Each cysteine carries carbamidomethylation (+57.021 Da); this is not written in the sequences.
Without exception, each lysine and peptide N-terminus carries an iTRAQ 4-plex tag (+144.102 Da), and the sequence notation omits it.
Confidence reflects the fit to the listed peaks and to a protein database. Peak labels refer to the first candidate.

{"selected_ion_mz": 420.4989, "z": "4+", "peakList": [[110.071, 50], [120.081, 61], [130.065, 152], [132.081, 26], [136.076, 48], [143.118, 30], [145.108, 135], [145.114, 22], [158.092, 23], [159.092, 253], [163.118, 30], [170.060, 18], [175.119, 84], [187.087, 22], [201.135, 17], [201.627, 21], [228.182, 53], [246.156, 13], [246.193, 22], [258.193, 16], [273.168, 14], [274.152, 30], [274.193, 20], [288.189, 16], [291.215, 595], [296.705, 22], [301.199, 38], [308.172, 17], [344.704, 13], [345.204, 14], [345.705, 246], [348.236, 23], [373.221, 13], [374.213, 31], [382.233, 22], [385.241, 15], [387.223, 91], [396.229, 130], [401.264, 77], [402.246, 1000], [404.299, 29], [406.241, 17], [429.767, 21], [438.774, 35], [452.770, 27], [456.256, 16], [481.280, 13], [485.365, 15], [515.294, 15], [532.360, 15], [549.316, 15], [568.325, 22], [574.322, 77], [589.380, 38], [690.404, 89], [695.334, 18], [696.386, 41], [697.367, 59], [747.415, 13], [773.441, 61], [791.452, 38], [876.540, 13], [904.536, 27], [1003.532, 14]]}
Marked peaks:
291.215  y1
532.360  y3
589.380  y4
288.189  b3(2+)
690.404  b4
345.705  b4(2+)
791.452  b5
396.229  b5(2+)
904.536  b6
452.770  b6(2+)
574.322  b8(2+)
401.264  y2-H2O
402.246  y2-NH3
201.627  y2-NH3(2+)
773.441  b5-H2O
387.223  b5-H2O(2+)
876.540  a6
159.092  W immonium
145.108  cleaved tag
Best hit: KSADTLWGIQK [0.90]
Modifications: only the fixed ones
Calculated mass: 1677.9779 Da
Error: -6.8 ppm
Share of listed intensity explained: 69%
Bond coverage: 7 of 10
Protein's organism: Mus musculus
Precursor neutral mass: 1677.966 Da

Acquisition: The sample under study is from Mus musculus. Recorded for this sample: material: sperm; itraq mix: Cmtm4 knockout and wild type. The digest was prepared with trypsin. Mass spectrometer used: Q Exactive.